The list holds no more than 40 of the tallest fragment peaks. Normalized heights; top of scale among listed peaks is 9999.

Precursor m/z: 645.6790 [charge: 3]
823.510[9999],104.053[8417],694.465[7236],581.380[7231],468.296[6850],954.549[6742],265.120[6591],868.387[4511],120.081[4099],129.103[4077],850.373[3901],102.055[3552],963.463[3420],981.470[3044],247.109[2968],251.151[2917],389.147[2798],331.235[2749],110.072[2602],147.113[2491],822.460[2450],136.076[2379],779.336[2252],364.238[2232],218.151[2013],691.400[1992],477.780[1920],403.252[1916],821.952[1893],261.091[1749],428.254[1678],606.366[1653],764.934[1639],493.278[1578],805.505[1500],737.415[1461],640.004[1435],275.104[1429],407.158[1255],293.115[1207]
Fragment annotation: 147.113 (y1); 218.151 (y2); 331.235 (y3); 468.296 (y4); 581.380 (y5); 694.465 (y6); 823.510 (y7); 954.549 (y8); 477.780 (y8++); 691.400 (y12++); 764.934 (y13++); 821.952 (y14++); 293.115 (b2); 407.158 (b3); 868.387 (b7); 981.470 (b8); 129.103 (y1-H2O); 403.252 (y7-H2O++); 275.104 (b2-H2O); 389.147 (b3-H2O); 779.336 (b6-H2O); 850.373 (b7-H2O); 963.463 (b8-H2O); 102.055 (a1); 265.120 (a2); 640.004 (precursor-NH3+++); 251.151 (internal IH); 261.091 (internal ME); 364.238 (internal IIH); 428.254 (internal KDAL); 493.278 (internal EIIH); 104.053 (M immonium); 110.072 (H immonium); 120.081 (F immonium); 136.076 (Y immonium); 822.460 (y14++ iso1)
Top candidate: EYNFKDALMEIIHLAK, near certain, 99%
Modifications: none
Elemental formula: C89H139N21O25S
Theoretical neutral mass: 1933.9972 Da
Backbone bonds with an ion: 12 of 15
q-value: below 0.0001
From protein: Methionine--tRNA ligase (metG, Q6M0E5)
Measured neutral mass: 1934.015 Da
Order not fixed by the main ion series: E1-Y2, K5-A7

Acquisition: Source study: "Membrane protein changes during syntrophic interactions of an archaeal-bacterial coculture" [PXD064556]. The study covers Nitratidesulfovibrio vulgaris str. Hildenborough and Methanococcus maripaludis S2. The sample: material: whole cells; medium: CCMA medium, anaerobic, 37 °C; time: stationary phase. Digest: trypsin. MS/MS on Orbitrap Exploris 480, fragmentation by HCD.